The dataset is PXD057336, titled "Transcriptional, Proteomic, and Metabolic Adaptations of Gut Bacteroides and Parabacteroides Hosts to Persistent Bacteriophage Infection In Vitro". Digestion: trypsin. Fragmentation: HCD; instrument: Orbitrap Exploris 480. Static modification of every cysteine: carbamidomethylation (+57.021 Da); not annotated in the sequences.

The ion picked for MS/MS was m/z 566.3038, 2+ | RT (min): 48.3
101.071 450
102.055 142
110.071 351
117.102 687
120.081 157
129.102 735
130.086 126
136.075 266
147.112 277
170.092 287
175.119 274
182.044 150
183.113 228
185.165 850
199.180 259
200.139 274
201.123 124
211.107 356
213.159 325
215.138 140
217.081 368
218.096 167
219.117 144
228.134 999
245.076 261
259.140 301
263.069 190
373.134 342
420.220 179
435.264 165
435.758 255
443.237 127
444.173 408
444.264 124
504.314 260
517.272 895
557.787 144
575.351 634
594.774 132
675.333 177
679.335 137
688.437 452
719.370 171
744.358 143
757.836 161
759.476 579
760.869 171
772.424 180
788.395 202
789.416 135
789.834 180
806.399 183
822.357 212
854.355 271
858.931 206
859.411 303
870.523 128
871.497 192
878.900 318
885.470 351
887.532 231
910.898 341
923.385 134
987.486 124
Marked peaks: y1 (147.112) | y5 (504.314) | y6 (575.351) | y7 (688.437) | y8 (759.476) | y9 (887.532) | y9++ (444.264) | b2 (245.076) | b3 (373.134) | b4 (444.173) | y1-H2O (129.102) | y1-NH3 (130.086) | y9-H2O++ (435.264) | y9-NH3++ (435.758) | a2 (217.081) | precursor-NH3++ (557.787) | Imm-Q (101.071) | Imm-E (102.055)
Possible peptides:
1. DEQAIAGATKK [99%]
PTMs: none; Molecular formula: C47H82N14O18; Theoretical neutral mass: 1130.5932 Da; Explained intensity: 33%; Observed mass: 1130.593 Da; Peptide ends: one end was not made by the enzyme